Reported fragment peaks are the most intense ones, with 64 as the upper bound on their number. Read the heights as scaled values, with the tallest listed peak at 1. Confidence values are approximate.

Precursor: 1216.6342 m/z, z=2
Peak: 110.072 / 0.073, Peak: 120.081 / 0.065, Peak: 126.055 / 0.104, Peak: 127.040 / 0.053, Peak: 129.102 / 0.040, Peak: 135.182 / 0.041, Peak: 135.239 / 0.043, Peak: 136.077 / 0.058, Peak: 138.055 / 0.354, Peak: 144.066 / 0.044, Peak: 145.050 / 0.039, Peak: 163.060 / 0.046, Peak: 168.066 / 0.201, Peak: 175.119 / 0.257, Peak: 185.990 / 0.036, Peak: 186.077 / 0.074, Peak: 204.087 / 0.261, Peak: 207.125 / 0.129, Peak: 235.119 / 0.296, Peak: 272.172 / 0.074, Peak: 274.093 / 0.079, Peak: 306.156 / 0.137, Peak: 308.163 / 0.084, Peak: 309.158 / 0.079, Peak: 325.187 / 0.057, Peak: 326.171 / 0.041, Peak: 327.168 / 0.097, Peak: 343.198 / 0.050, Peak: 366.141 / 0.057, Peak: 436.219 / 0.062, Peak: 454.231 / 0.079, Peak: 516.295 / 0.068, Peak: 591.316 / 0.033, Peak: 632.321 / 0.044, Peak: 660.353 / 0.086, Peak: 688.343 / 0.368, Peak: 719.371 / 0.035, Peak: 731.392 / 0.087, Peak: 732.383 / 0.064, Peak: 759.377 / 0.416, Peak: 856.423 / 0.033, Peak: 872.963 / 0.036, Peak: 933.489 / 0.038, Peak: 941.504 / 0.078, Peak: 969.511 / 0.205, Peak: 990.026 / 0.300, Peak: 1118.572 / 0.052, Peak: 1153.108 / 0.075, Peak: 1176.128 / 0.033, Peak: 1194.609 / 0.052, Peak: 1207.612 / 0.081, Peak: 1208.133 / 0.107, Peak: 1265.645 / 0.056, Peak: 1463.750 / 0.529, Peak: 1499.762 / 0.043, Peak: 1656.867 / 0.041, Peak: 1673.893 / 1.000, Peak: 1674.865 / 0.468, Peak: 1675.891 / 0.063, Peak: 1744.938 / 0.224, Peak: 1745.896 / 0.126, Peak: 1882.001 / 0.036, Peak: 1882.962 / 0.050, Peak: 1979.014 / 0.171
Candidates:
1. (fo)-VPTQPHAPIPTFGQTIQTTVDR, leaning
2. VPT(fo)QPHAPIPTFGQTIQTTVDR, doubtful
The peaks do not settle the modification site.
Protein's organism: Homo sapiens | Measured neutral mass: 2431.254 Da
Peak identities for the leading candidate:
110.072: imm. H
120.081: imm. F
175.119: y1
207.125: internal-PH-CO
235.119: internal-PH
306.156: internal-PHA
308.163: b3-H2O
309.158: internal-PTQ-H2O
325.187: internal-QTI-H2O
326.171: b3
327.168: internal-PTQ
343.198: internal-QTI
436.219: b4-H2O
454.231: b4
516.295: internal-PHAPI
591.316: y5
688.343: b6
719.371: y6
732.383: y13++
759.377: b7
856.423: b8
872.963: y16++
933.489: y8
941.504: y17++
969.511: b9
990.026: y18++
1118.572: y10
1153.108: y21++
1207.612: precursor-H2O++
1208.133: precursor-NH3++
1265.645: y11
1463.750: y13
1499.762: b14
1656.867: y15-NH3
1673.893: y15
1744.938: y16
1882.001: y17
1979.014: y18

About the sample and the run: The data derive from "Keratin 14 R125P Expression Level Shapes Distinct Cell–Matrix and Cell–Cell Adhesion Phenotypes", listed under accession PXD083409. Sample from Homo sapiens. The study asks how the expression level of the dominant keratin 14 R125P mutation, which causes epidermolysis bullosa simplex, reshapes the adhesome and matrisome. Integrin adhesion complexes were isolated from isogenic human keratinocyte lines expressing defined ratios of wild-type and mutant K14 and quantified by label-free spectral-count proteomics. Recorded for this sample: material: integrin adhesion complexes from keratinocytes; time: 72 h culture; extract: DTBP-crosslinked integrin adhesion complex isolation, in-gel trypsin digestion. Enzyme used for proteolysis: trypsin. The mass spectrometer was Q Exactive HF.